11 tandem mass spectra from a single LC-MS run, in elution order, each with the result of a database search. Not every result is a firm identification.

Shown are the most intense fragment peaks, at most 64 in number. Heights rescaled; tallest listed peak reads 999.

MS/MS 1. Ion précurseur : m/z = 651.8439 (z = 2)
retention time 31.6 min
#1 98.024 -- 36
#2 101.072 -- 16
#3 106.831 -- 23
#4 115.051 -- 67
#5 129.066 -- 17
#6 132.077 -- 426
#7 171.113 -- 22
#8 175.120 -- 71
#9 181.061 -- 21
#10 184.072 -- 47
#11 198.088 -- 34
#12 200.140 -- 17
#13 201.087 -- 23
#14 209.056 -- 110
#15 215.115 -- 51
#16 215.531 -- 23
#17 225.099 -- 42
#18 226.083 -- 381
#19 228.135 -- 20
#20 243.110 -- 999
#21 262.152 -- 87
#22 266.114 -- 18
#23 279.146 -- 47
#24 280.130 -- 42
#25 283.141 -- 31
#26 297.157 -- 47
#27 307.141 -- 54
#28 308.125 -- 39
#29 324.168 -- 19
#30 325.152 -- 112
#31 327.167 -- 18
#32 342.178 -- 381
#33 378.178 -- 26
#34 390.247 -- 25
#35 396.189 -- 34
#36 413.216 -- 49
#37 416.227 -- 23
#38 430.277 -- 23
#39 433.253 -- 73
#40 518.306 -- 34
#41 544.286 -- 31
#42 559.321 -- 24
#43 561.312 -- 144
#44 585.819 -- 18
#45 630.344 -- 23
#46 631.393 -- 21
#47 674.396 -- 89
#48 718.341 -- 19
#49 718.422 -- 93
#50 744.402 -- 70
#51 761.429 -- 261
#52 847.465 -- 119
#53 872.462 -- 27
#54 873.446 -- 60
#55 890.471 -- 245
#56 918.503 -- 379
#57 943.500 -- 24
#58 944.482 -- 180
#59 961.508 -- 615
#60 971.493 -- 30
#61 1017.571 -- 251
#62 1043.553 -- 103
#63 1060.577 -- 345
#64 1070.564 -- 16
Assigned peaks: {"175.120": "y1", "262.152": "y2", "433.253": "y3", "561.312": "y4", "674.396": "y5", "761.429": "y6", "890.471": "y7", "961.508": "y8", "1060.577": "y9", "243.110": "b2", "342.178": "b3", "413.216": "b4", "416.227": "y3-NH3", "544.286": "y4-NH3", "744.402": "y6-NH3", "872.462": "y7-H2O", "873.446": "y7-NH3", "943.500": "y8-H2O", "944.482": "y8-NH3", "1043.553": "y9-NH3", "585.819": "y10-H2O 2+", "225.099": "b2-H2O", "226.083": "b2-NH3", "324.168": "b3-H2O", "325.152": "b3-NH3", "396.189": "b4-NH3", "215.115": "a2", "171.113": "internal-VA", "200.140": "internal-QV-CO", "201.087": "internal-AE", "228.135": "internal-QV", "101.072": "Imm-Q"}
ID: NQVAESIQK(carb)SR (prob. 0.90)
Neutral mass: 1301.673 Da
Order taken from the database: N1-Q2

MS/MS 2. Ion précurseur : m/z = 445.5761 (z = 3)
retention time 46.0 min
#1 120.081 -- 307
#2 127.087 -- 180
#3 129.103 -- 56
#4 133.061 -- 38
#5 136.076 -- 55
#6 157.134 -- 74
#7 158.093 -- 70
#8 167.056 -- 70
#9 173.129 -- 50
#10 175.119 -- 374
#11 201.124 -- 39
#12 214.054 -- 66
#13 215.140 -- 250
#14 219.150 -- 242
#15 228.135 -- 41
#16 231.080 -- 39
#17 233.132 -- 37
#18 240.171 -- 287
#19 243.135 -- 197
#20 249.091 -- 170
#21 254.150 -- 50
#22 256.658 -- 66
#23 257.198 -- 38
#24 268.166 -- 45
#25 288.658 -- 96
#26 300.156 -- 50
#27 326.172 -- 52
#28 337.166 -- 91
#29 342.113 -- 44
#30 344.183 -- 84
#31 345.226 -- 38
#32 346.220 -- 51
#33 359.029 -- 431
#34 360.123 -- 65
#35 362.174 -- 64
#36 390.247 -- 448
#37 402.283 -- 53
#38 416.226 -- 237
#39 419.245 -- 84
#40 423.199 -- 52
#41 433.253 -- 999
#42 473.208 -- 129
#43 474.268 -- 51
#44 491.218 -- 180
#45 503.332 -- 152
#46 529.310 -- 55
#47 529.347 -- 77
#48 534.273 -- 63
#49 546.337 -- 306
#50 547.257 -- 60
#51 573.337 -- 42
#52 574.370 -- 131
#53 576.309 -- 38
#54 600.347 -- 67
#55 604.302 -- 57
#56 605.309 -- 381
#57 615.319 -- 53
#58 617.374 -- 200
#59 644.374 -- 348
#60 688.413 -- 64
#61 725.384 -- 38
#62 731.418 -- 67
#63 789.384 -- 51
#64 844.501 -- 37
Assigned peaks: {"175.119": "y1", "346.220": "y2", "433.253": "y3", "546.337": "y4", "617.374": "y5", "731.418": "y6", "844.501": "y7", "243.135": "b2", "344.183": "b3", "491.218": "b4", "604.302": "b5", "789.384": "b7", "158.093": "y1-NH3", "416.226": "y3-NH3", "529.310": "y4-NH3", "600.347": "y5-NH3", "326.172": "b3-H2O", "473.208": "b4-H2O", "725.384": "b7-CH4SO", "215.140": "a2", "576.309": "a5", "173.129": "internal-IS-CO", "201.124": "internal-IS", "228.135": "internal-IN", "231.080": "internal-TM(ox)-H2O", "249.091": "internal-TM(ox)", "362.174": "internal-TM(ox)I"}
ID: LETM(ox)INAISK(carb)R (prob. 0.90)
Neutral mass: 1333.706 Da
Order taken from the database: L1-E2

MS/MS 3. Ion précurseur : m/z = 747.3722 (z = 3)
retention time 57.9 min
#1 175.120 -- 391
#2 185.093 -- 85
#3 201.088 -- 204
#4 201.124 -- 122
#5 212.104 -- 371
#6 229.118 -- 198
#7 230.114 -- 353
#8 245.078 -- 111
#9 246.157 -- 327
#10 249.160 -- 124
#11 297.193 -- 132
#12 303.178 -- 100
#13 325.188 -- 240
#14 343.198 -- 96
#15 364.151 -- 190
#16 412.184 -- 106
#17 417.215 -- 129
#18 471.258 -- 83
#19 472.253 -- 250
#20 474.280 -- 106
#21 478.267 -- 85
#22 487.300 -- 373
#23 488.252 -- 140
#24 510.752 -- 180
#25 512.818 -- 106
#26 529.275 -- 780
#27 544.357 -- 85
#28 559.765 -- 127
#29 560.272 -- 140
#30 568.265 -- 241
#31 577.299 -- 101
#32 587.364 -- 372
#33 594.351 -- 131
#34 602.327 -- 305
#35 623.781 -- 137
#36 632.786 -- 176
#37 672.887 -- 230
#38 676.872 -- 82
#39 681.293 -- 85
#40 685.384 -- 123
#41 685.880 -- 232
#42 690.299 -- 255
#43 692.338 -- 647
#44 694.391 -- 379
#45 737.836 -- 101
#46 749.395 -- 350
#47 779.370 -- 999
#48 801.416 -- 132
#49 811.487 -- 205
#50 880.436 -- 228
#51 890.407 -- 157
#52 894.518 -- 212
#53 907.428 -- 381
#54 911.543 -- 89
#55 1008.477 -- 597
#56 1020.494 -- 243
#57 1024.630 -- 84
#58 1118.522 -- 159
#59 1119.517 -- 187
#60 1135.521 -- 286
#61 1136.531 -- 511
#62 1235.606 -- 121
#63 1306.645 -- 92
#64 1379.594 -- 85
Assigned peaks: {"175.120": "y1", "246.157": "y2", "472.253": "y4", "529.275": "y5", "692.338": "y6", "779.370": "y7", "907.428": "y8", "1008.477": "y9", "1136.531": "y10", "1235.606": "y11", "1306.645": "y12", "230.114": "b3", "343.198": "b4", "577.299": "b6", "890.407": "y8-NH3", "1118.522": "y10-H2O", "1119.517": "y10-NH3", "559.765": "y10-H2O 2+", "212.104": "b3-H2O", "325.188": "b4-H2O", "488.252": "b5-H2O", "201.088": "internal-EA", "201.124": "internal-SL", "471.258": "internal-K(carb)EAV", "560.272": "y10-H2O 2+ isotope"}
ID: AASLYAGK(carb)EAVQTQSYGPEAR (prob. 0.90)
Neutral mass: 2239.095 Da
Order taken from the database: A1-S3, Y5-A6, G7-E9, P18-E19

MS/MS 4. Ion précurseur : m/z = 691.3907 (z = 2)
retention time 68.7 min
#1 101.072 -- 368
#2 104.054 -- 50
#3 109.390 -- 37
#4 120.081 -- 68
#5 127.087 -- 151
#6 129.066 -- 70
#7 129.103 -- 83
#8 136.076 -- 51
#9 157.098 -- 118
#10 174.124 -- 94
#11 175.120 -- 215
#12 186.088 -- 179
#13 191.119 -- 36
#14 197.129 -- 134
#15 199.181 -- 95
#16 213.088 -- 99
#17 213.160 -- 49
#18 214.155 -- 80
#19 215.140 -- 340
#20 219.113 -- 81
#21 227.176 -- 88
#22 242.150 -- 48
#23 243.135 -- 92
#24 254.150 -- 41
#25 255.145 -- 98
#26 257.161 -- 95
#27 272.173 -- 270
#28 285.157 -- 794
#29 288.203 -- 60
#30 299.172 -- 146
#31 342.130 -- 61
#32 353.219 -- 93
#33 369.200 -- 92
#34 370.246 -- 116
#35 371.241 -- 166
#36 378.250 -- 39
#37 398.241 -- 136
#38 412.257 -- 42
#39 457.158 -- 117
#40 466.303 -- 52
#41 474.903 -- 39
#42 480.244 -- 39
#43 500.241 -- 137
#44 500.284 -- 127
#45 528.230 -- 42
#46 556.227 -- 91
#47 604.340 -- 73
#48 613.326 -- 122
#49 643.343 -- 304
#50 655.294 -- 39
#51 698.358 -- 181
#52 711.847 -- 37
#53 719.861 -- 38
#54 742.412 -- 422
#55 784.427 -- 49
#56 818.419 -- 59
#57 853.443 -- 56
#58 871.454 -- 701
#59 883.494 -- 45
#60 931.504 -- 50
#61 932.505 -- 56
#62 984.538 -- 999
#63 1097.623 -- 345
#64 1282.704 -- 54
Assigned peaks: {"175.120": "y1", "272.173": "y2", "371.241": "y3", "500.284": "y4", "643.343": "y5", "742.412": "y6", "871.454": "y7", "984.538": "y8", "1097.623": "y9", "1282.704": "y11", "157.098": "b2", "285.157": "b3", "398.241": "b4", "255.145": "y2-NH3", "853.443": "y7-H2O", "604.340": "y10-H2O 2+", "129.103": "a2", "257.161": "a3", "370.246": "a4", "186.088": "internal-GQ", "197.129": "internal-VP", "199.181": "internal-IL-CO", "214.155": "internal-QI-CO", "215.140": "internal-LE-CO", "227.176": "internal-IL", "242.150": "internal-QI", "243.135": "internal-LE", "299.172": "internal-GQI", "412.257": "internal-GQIL", "101.072": "Imm-Q"}
ID: VGQILEVE(me)EVPR (prob. 0.90)
Neutral mass: 1380.767 Da
Order taken from the database: none

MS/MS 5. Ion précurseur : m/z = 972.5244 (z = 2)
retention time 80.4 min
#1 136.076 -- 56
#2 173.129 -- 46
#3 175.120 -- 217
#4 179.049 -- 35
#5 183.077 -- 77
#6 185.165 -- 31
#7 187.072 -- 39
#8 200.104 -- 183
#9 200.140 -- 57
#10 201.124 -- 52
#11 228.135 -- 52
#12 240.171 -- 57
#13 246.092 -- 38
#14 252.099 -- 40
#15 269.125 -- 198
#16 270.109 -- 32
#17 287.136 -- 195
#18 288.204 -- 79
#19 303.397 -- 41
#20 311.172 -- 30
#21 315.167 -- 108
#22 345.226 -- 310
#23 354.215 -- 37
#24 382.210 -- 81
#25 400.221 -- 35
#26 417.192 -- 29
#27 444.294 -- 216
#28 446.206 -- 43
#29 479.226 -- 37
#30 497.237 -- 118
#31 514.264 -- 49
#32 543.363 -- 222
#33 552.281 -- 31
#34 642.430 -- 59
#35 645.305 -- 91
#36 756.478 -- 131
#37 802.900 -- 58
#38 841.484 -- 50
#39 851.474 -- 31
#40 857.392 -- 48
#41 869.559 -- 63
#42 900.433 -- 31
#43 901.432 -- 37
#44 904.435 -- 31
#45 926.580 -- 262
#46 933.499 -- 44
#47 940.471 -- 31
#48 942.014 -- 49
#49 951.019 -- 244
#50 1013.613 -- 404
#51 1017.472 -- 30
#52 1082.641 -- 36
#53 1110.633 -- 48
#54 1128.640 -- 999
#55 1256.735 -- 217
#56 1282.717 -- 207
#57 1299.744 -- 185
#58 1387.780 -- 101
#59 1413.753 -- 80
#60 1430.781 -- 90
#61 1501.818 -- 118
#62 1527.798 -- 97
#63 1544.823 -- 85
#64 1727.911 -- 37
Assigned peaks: {"175.120": "y1", "288.204": "y2", "345.226": "y3", "444.294": "y4", "543.363": "y5", "642.430": "y6", "756.478": "y7", "869.559": "y8", "926.580": "y9", "1013.613": "y10", "1128.640": "y11", "1299.744": "y12", "1430.781": "y13", "1544.823": "y14", "200.104": "b2", "287.136": "b3", "400.221": "b4", "514.264": "b5", "645.305": "b6", "1110.633": "y11-H2O", "1282.717": "y12-NH3", "1413.753": "y13-NH3", "1527.798": "y14-NH3", "1727.911": "y16-NH3", "183.077": "b2-NH3", "269.125": "b3-H2O", "270.109": "b3-NH3", "382.210": "b4-H2O", "497.237": "b5-NH3", "173.129": "internal-SL-CO", "200.140": "internal-LN-CO", "201.124": "internal-SL", "228.135": "internal-LN", "246.092": "internal-NM", "315.167": "internal-SLN", "417.192": "internal-NMK(carb)", "446.206": "internal-SLNM"}
ID: AQSLNMK(carb)DSGLNVVVGLR (prob. 0.90)
Neutral mass: 1943.034 Da
Order taken from the database: A1-Q2

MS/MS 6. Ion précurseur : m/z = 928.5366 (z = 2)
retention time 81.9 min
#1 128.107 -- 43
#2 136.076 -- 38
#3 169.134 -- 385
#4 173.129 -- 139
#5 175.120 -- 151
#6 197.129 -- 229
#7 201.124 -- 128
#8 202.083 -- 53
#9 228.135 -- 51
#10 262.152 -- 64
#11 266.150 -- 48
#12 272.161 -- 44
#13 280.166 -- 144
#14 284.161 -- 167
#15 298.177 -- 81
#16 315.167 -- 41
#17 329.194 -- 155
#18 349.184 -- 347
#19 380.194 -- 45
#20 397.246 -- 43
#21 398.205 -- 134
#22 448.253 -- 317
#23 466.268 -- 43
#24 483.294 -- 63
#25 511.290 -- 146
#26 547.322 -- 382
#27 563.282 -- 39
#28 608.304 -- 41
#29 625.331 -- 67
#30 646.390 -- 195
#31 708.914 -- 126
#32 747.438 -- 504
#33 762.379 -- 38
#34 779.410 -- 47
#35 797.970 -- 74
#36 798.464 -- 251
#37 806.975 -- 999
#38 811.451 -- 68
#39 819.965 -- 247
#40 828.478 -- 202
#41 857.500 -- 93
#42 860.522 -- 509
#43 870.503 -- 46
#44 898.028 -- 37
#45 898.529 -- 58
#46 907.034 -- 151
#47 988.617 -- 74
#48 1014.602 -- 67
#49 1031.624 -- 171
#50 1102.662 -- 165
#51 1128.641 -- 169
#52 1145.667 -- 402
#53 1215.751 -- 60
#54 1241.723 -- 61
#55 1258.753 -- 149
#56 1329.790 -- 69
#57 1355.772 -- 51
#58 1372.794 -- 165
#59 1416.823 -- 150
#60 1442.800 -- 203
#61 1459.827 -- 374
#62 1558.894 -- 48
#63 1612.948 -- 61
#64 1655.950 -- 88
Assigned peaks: {"175.120": "y1", "262.152": "y2", "349.184": "y3", "448.253": "y4", "547.322": "y5", "646.390": "y6", "747.438": "y7", "860.522": "y8", "1031.624": "y9", "1145.667": "y10", "1258.753": "y11", "1372.794": "y12", "1459.827": "y13", "1558.894": "y14", "1655.950": "y15", "828.478": "y15 2+", "201.124": "b2", "298.177": "b3", "397.246": "b4", "797.970": "b15 2+", "1014.602": "y9-NH3", "1128.641": "y10-NH3", "1241.723": "y11-NH3", "1355.772": "y12-NH3", "1442.800": "y13-NH3", "819.965": "y15-NH3 2+", "280.166": "b3-H2O", "466.268": "b5-H2O", "173.129": "a2", "169.134": "internal-PV-CO", "197.129": "internal-PV", "202.083": "internal-SN", "228.135": "internal-NL", "266.150": "internal-PVS-H2O", "284.161": "internal-PVS", "315.167": "internal-SNL", "398.205": "internal-PVSN", "511.290": "internal-PVSNL", "625.331": "internal-PVSNLN"}
ID: VTPVSNLNK(carb)LTVVVSSR (prob. 0.90)
Neutral mass: 1855.059 Da
Order taken from the database: V1-T2

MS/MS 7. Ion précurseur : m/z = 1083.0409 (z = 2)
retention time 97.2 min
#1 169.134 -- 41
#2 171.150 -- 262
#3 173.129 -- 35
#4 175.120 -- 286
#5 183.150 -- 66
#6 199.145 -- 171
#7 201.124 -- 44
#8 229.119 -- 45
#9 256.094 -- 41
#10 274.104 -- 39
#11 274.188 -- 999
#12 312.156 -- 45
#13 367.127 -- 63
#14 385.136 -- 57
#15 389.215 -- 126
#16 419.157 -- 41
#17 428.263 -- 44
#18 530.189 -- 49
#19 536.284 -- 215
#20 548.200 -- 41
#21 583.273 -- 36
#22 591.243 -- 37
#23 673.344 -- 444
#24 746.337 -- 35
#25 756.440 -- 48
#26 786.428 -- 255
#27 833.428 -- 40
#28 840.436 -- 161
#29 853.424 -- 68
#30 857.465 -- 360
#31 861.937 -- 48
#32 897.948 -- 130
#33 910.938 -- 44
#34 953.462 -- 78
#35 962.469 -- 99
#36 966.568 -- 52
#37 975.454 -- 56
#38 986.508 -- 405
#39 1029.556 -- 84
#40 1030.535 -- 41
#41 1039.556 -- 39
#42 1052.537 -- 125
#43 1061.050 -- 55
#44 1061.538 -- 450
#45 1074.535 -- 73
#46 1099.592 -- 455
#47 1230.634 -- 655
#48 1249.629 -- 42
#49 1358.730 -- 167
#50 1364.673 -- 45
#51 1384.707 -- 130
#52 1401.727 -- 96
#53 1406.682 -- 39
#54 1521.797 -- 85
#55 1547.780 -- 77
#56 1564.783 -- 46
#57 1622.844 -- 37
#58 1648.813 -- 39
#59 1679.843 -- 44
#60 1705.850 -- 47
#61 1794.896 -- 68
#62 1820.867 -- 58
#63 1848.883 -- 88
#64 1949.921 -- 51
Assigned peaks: {"175.120": "y1", "274.188": "y2", "389.215": "y3", "536.284": "y4", "673.344": "y5", "786.428": "y6", "857.465": "y7", "986.508": "y8", "1099.592": "y9", "1230.634": "y10", "1358.730": "y11", "1521.797": "y12", "1622.844": "y13", "840.436": "y14 2+", "199.145": "b2", "1949.921": "y16-NH3", "975.454": "y16-NH3 2+", "171.150": "a2", "1074.535": "prec-NH3 2+"}
ID: VVE(co2)NGTYKMLEALHFDVR (prob. 0.75)
Neutral mass: 2164.067 Da

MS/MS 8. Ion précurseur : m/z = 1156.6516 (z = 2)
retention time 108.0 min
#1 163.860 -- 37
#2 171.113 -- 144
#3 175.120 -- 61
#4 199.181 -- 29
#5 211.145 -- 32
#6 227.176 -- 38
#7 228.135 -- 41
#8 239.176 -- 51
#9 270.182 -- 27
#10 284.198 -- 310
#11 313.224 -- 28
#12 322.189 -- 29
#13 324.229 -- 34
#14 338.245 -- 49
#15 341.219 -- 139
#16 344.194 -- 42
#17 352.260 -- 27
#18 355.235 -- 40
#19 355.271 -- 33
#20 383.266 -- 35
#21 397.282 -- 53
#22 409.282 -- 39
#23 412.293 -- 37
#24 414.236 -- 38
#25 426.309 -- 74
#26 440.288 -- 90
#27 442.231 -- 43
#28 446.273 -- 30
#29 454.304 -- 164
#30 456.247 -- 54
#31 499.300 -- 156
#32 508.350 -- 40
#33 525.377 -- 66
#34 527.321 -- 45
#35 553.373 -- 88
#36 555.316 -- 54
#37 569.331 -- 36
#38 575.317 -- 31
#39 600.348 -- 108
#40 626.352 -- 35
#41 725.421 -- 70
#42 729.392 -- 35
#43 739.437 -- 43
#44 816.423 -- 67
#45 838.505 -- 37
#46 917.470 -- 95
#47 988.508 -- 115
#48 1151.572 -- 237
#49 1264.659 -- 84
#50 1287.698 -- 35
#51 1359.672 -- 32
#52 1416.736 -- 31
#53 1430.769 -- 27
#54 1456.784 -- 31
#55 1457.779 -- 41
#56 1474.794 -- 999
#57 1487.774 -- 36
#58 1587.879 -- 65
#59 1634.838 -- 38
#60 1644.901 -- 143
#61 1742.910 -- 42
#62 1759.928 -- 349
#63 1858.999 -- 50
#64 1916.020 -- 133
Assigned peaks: {"175.120": "y1", "499.300": "y4", "600.348": "y5", "729.392": "y6", "816.423": "y7", "917.470": "y8", "988.508": "y9", "1151.572": "y10", "1264.659": "y11", "1474.794": "y13", "1587.879": "y14", "1644.901": "y15", "1759.928": "y16", "1858.999": "y17", "1916.020": "y18", "171.113": "b2", "284.198": "b3", "397.282": "b4", "454.304": "b5", "553.373": "b6", "725.421": "b8", "838.505": "b9", "1456.784": "y13-H2O", "1457.779": "y13-NH3", "1742.910": "y16-NH3", "426.309": "a5", "525.377": "a6", "199.181": "internal-LL-CO", "211.145": "internal-IP", "227.176": "internal-LL", "228.135": "internal-LN", "270.182": "internal-LGV", "324.229": "internal-IPL", "383.266": "internal-VLLG"}
ID: AVLLGVN(deam)GIPLIYATSETPLNR (prob. 0.99)
Neutral mass: 2311.289 Da
Order taken from the database: A1-V2, P10-L11, P19-N21

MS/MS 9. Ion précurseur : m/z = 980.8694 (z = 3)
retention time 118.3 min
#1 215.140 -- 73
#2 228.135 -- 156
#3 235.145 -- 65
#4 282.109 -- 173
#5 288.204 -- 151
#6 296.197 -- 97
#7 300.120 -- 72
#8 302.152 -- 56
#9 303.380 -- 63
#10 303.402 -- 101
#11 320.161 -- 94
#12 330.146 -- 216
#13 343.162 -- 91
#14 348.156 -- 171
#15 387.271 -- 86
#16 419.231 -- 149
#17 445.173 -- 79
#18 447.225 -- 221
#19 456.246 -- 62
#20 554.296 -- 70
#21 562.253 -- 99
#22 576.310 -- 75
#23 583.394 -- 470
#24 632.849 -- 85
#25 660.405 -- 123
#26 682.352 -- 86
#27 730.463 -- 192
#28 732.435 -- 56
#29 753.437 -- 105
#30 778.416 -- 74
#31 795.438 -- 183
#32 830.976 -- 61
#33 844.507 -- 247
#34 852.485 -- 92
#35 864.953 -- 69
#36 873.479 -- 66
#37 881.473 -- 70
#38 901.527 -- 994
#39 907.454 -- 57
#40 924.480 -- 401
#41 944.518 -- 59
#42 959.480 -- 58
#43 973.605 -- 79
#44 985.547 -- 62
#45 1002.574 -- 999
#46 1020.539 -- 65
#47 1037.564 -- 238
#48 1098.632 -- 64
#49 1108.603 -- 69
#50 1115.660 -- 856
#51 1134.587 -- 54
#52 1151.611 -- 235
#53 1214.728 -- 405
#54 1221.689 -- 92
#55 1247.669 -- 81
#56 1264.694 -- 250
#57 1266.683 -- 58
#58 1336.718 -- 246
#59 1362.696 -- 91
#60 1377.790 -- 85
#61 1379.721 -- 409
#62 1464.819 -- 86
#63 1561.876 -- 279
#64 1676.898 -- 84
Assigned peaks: {"288.204": "y2", "387.271": "y3", "583.394": "y5", "730.463": "y6", "844.507": "y7", "901.527": "y8", "1002.574": "y9", "1115.660": "y10", "1214.728": "y11", "1377.790": "y12", "1464.819": "y13", "1561.876": "y14", "1676.898": "y15", "554.296": "b5", "682.352": "b6", "795.438": "b7", "924.480": "b8", "1037.564": "b9", "1151.611": "b10", "576.310": "b10 2+", "1264.694": "b11", "632.849": "b11 2+", "1379.721": "b12", "1020.539": "b18 2+", "985.547": "y9-NH3", "1098.632": "y10-NH3", "778.416": "b7-NH3", "907.454": "b8-NH3", "1134.587": "b10-NH3", "1247.669": "b11-NH3", "1362.696": "b12-NH3", "215.140": "internal-IT", "228.135": "internal-LN", "282.109": "internal-DPS-H2O", "296.197": "internal-PVV", "300.120": "internal-DPS", "330.146": "internal-PSY-H2O", "343.162": "internal-NID", "348.156": "internal-PSY", "447.225": "internal-PSYV", "456.246": "internal-LNID"}
ID: (carb)-VPAKDQLELNIDPSYVITGNFPVVIR (prob. 0.70); or VPAK(carb)DQLELNIDPSYVITGNFPVVIR (prob. 0.10)
Neutral mass: 2939.586 Da

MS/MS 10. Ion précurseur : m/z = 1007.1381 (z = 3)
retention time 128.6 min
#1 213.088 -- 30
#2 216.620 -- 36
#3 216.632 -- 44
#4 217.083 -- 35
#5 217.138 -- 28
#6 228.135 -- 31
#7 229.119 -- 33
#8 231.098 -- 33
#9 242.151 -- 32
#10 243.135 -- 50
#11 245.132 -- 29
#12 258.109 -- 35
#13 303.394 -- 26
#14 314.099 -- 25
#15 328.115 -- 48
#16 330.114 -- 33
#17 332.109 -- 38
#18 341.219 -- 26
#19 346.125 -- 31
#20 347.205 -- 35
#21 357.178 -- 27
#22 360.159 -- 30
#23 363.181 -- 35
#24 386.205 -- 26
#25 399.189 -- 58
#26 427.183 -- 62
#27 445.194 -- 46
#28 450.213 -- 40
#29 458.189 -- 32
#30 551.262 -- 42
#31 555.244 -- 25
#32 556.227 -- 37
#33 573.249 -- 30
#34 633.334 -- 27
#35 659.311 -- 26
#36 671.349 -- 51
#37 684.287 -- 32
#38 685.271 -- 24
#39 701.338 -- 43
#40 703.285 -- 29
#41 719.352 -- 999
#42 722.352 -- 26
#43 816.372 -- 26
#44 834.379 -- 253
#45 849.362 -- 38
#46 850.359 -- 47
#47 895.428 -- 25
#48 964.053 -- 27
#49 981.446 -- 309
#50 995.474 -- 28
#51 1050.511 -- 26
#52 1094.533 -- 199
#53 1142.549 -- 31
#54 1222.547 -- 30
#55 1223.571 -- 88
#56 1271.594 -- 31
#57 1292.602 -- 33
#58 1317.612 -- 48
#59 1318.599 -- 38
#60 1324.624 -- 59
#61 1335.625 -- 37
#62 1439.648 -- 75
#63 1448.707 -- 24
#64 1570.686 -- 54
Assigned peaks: no ion series assigned
ID: not identified
Neutral mass: 3018.392 Da

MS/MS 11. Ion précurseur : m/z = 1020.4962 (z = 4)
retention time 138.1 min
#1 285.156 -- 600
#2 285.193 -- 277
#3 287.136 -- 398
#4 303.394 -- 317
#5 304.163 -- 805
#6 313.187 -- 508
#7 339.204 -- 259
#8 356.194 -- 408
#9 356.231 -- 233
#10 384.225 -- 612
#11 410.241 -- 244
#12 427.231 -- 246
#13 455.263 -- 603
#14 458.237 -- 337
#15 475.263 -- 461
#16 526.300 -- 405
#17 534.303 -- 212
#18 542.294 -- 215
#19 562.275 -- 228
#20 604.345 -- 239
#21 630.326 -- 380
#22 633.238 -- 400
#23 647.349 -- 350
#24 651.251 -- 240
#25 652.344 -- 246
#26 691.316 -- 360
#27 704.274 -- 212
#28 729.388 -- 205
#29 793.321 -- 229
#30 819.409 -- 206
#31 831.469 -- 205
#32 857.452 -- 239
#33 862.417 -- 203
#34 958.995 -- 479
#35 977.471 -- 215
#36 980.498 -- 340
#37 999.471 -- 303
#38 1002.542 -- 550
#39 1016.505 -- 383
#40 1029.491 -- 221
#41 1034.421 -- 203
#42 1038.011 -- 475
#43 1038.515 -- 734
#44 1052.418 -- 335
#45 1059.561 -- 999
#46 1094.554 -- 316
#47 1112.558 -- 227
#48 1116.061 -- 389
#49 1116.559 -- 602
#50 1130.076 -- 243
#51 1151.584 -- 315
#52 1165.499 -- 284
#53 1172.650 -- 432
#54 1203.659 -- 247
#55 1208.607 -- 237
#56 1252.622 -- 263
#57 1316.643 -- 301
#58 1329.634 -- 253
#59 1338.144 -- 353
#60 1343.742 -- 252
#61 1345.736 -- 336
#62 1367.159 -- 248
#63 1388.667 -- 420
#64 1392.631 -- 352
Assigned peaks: {"562.275": "y4", "691.316": "y5", "819.409": "y6", "958.995": "y15 2+", "1016.505": "y16 2+", "1094.554": "y18 2+", "1130.076": "y19 2+", "313.187": "b4", "384.225": "b5", "455.263": "b6", "526.300": "b7", "652.344": "b9-H2O", "1329.634": "b15-H2O", "285.193": "a4", "356.231": "a5", "285.156": "internal-AAAA", "287.136": "internal-AASG"}
ID: AAVAAAASGISVC(cam)M(ox)ATGNSNAGVN(deam)GWYLSQLLHKEYHSR (prob. 0.90)
Neutral mass: 4077.956 Da
Order taken from the database: A1-A4, S8-N20, G22-V23, G25-H33, Y36-R39

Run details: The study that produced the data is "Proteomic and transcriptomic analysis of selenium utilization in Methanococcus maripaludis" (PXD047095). The biological source of the sample is Methanococcus maripaludis. The study asks which genes and proteins of the methanogenic archaeon Methanococcus maripaludis respond to selenium supply. Five replicate cultures grown with selenite (culture 0) were serially passaged eight times in selenium-free medium (cultures 1 to 8), and the proteome and transcriptome of selenium-adequate and selenium-depleted cells were compared. Selenium sources and putative transporter mutants were further tested with a reporter strain. Cell pellets lysed in urea/thiourea, reduced with DTT, alkylated with iodoacetamide, trypsin digested, ZipTip C18 desalted; nanoLC on Acclaim PepMap C18 with label-free DDA on a Q Exactive HF via NanoMate. Sample details: strain: JJ (DSM 2067); genome: CP026606; material: cells; medium: McSe medium. The proteins were cleaved with trypsin. Method used for fragmentation: HCD.